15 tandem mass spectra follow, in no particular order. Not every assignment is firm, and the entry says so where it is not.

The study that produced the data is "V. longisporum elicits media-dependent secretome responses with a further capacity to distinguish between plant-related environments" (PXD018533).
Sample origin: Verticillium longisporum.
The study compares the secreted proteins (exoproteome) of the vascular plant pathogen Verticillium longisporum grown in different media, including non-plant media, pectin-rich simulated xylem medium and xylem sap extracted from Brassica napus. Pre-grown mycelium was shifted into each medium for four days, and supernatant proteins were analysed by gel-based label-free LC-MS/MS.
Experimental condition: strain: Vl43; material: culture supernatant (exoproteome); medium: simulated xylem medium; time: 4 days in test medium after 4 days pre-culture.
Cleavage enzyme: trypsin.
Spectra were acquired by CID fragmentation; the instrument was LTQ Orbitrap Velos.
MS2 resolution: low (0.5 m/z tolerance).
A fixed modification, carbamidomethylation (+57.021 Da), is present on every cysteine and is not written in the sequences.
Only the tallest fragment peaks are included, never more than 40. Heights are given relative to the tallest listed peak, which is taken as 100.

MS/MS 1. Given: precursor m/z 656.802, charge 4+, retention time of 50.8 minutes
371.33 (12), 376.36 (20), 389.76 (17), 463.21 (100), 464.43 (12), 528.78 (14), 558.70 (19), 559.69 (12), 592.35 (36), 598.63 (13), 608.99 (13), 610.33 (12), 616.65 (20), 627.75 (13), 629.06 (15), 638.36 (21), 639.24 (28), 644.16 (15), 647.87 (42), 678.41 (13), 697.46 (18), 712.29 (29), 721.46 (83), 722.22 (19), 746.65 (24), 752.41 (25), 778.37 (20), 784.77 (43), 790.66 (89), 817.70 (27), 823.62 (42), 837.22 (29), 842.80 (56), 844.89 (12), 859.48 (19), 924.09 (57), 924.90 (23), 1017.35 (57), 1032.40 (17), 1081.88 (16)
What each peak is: 371.33 is b4, 376.36 is y3, 389.76 is y6^2, 463.21 is y4, 592.35 is y5, 616.65 is b16^3, 721.46 is b18^3, 752.41 is y18^3, 778.37 is y6, 790.66 is y19^3, 817.70 is b21^3 or y20-H2O^3, 823.62 is y20^3, 842.80 is y21^3, 924.09 is b16^2, 1017.35 is b17^2, 1081.88 is b18^2
Best match: VGVDFINYDYHHTIGDWESNSR (prob. 0.95)
Molecular formula: C117H162N32O38; Bond coverage: 8 of 21; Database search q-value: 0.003

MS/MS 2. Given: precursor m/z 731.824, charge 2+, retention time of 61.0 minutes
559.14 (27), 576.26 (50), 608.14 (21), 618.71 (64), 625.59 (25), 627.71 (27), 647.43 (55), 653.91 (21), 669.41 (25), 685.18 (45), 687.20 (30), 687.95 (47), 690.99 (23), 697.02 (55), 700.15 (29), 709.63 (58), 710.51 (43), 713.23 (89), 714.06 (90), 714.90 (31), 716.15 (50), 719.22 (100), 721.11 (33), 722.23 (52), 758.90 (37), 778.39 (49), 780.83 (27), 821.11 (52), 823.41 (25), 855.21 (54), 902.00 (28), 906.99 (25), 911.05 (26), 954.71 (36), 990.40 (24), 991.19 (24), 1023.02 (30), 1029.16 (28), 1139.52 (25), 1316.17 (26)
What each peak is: none made
Best match: no confident match

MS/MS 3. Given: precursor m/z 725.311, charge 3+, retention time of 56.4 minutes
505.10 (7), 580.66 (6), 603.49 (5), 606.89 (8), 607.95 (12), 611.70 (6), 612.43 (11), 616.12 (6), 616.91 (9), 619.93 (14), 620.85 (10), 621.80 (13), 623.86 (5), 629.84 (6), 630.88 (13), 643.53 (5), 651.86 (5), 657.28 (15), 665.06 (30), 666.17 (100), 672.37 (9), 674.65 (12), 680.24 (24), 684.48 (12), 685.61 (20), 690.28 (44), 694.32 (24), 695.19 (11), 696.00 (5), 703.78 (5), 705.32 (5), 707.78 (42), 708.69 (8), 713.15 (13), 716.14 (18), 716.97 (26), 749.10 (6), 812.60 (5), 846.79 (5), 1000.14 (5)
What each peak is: none made
Best match: unassigned

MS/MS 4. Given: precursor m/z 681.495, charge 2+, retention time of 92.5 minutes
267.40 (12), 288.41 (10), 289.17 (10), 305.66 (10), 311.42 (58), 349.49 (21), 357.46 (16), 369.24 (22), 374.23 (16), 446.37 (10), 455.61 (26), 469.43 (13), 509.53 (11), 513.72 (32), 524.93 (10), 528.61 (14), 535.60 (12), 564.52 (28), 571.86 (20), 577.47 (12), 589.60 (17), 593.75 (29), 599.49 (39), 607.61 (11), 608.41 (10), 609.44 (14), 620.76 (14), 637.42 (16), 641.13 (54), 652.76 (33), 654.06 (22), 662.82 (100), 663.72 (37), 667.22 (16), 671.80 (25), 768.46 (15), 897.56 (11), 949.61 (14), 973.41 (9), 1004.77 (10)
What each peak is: none made
Best match: none found

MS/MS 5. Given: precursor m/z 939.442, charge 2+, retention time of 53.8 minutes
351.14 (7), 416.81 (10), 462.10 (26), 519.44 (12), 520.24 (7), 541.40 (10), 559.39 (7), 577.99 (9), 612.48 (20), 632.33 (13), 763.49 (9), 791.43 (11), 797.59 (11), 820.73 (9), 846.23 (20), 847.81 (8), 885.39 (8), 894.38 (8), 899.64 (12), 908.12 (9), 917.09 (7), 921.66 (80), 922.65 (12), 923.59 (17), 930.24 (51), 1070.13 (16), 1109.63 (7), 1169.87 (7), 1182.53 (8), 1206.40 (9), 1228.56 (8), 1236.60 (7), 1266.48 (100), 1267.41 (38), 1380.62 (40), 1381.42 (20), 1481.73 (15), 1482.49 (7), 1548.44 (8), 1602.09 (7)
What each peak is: none made
Best match: no reliable match

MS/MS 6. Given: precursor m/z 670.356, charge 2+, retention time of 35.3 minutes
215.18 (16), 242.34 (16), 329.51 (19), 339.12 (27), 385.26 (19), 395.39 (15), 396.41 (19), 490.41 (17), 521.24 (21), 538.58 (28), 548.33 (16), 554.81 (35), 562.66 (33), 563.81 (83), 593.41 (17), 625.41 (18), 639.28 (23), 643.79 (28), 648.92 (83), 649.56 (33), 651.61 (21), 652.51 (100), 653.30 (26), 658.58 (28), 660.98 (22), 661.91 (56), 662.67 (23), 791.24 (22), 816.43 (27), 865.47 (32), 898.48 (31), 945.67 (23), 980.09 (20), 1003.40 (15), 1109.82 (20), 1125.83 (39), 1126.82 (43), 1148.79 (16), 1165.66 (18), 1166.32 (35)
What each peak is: none made
Best match: none found

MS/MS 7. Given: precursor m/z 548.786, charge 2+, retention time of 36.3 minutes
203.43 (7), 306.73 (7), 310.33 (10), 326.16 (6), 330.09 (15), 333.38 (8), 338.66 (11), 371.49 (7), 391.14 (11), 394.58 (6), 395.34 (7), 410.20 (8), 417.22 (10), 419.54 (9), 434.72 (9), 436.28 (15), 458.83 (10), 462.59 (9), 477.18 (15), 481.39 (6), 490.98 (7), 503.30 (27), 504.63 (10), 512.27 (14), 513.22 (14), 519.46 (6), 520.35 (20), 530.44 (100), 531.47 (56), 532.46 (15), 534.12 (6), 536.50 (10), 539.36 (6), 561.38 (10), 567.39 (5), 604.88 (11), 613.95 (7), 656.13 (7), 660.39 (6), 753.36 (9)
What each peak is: none made
Best match: not identified

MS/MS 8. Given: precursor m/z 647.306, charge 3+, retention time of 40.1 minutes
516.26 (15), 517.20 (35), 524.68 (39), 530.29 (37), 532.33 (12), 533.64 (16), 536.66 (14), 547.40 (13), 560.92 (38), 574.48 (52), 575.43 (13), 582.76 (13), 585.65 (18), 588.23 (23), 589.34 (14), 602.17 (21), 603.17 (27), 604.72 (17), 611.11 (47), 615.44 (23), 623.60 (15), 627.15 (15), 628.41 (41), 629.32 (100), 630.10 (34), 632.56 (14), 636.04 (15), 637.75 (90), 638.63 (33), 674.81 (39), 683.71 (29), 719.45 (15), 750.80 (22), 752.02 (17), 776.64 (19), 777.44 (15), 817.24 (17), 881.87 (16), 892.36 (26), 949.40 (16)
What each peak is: none made
Best match: unknown

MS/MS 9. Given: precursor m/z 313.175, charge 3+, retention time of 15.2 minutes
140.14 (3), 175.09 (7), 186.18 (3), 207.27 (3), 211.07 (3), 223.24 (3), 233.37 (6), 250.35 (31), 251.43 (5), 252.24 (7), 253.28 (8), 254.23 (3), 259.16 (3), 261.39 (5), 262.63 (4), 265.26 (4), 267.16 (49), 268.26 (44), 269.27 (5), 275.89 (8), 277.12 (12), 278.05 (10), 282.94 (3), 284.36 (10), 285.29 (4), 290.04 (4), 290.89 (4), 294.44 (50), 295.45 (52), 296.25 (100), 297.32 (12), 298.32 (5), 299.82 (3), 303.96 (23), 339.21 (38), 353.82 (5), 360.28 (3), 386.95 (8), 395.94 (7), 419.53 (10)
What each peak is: none made
Best match: unknown

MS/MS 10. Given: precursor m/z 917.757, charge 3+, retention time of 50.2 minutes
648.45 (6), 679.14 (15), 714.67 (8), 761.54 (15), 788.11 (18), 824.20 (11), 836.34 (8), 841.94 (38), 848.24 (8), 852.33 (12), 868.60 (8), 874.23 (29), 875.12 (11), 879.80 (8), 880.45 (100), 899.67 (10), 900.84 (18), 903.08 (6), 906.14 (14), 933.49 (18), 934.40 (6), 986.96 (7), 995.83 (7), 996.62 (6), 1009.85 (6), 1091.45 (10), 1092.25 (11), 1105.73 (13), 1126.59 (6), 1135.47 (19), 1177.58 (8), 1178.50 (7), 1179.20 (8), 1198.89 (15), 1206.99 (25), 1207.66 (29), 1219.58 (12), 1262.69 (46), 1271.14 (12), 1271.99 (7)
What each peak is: none made
Best match: no confident match

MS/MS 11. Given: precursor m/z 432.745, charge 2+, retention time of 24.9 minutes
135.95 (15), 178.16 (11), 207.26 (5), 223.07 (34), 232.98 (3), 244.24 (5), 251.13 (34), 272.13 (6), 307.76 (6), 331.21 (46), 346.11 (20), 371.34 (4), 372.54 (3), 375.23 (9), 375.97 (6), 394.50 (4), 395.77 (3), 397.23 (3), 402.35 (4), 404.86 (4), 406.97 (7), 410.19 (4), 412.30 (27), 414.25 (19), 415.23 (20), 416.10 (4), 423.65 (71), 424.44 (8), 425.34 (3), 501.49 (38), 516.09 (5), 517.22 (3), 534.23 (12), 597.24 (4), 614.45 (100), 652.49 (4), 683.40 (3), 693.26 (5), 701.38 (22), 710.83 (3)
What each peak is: 223.07 is a2, 244.24 is y2, 251.13 is b2, 307.76 is y6^2, 331.21 is y3, 346.11 is b3-H2O, 412.30 is y4-H2O, 423.65 is precursor-H2O^2, 501.49 is y5, 534.23 is b5, 614.45 is y6, 683.40 is y7-H2O, 701.38 is y7
Best match: YSLAVSPK (prob. 0.90)
Molecular formula: C40H65N9O12; Bond coverage: 5 of 7; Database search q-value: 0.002

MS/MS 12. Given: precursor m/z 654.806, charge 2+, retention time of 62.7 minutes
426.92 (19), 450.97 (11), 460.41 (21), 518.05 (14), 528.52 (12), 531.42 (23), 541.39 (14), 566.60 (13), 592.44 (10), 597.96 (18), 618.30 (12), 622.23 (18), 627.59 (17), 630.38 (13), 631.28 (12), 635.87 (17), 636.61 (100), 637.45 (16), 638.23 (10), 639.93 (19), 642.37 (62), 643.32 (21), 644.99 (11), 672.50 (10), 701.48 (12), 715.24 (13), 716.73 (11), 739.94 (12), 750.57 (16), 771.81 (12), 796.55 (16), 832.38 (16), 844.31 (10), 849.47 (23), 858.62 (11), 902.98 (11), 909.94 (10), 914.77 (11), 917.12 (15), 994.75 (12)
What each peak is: none made
Best match: unidentified

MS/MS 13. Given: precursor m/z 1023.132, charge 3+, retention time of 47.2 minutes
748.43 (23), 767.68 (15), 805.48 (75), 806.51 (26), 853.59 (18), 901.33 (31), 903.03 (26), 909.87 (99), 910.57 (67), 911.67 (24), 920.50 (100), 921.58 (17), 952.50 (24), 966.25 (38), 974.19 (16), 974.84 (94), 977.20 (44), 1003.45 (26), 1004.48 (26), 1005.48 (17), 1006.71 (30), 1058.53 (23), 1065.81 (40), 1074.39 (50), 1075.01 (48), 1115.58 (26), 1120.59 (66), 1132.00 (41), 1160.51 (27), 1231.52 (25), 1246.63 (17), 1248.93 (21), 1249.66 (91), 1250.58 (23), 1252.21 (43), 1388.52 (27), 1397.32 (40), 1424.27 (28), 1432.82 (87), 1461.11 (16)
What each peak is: none made
Best match: unassigned

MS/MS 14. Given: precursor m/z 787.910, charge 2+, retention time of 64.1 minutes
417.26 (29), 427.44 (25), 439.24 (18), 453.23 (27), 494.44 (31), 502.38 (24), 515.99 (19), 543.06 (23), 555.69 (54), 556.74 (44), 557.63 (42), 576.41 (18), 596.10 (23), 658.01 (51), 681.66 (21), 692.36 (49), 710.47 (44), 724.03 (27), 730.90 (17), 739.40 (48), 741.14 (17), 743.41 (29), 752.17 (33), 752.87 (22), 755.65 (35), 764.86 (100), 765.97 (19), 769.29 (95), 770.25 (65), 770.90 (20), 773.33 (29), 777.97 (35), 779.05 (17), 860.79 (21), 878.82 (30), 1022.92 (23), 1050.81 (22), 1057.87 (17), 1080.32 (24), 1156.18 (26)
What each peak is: none made
Best match: not identified

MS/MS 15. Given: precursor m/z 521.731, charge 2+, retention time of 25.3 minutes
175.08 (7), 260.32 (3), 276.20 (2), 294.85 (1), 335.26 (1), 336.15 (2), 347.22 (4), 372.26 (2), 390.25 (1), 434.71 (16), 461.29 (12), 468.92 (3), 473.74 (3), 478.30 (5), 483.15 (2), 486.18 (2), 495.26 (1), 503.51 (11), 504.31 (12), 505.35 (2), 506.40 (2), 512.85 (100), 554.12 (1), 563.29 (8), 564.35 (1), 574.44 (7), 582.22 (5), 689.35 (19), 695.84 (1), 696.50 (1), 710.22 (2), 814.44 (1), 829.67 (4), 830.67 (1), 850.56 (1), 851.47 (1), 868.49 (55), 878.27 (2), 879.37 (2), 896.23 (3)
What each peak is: 175.08 is y1, 260.32 is b2-H2O, 347.22 is b3-H2O, 461.29 is b4-H2O, 512.85 is precursor-H2O^2, 868.49 is b9
Best match: YNSNSSGTGR (prob. 0.35)